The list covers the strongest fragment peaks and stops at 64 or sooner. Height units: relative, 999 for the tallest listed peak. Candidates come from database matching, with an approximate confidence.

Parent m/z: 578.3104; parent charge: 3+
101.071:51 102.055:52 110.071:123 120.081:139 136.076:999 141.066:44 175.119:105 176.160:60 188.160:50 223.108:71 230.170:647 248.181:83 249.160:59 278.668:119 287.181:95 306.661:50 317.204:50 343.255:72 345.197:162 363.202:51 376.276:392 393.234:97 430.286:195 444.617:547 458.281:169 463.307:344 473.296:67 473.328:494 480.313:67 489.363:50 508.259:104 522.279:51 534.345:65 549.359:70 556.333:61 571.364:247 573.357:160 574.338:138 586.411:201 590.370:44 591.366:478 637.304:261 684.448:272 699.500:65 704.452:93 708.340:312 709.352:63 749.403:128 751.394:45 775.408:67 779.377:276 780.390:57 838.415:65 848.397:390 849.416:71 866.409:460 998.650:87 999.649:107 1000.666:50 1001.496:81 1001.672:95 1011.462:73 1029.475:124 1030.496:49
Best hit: [TMT6plex]-YDEAASYIQSK[TMT6plex]
Conf.: 0.99
Next best: none
Calculated mass: 1731.9085 Da; Intensity explained: 54%; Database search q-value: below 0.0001
Fragment matches: 136.076 Imm-Y; 230.170 whole tag; 591.366 y3; 866.409 b6; 376.276 y1; 848.397 b6-H2O; 463.307 y2; 708.340 b4; 779.377 b5; 637.304 b3; 573.357 y3-H2O; 574.338 y3-NH3; 1029.475 b7; 508.259 b2; 393.234 b1; 287.181 y3-H2O²⁺; 704.452 y4; 1011.462 b7-H2O; 838.415 a6; 102.055 Imm-E; 101.071 Imm-Q

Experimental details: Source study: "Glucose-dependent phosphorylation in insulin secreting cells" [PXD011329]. The sample derives from Rattus norvegicus. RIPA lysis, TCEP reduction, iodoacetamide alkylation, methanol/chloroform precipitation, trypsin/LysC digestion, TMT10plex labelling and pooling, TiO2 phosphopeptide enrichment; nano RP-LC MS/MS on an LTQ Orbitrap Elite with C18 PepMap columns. Experimental condition: strain: INS-1E; material: cell lysate; medium: Krebs-Ringer bicarbonate HEPES buffer; multiplexed conditions: high glucose 16.7 mM and low glucose 2.5 mM at 5, 30 and 60 min. Digestion protease: trypsin. The measurements were made on LTQ Orbitrap Elite.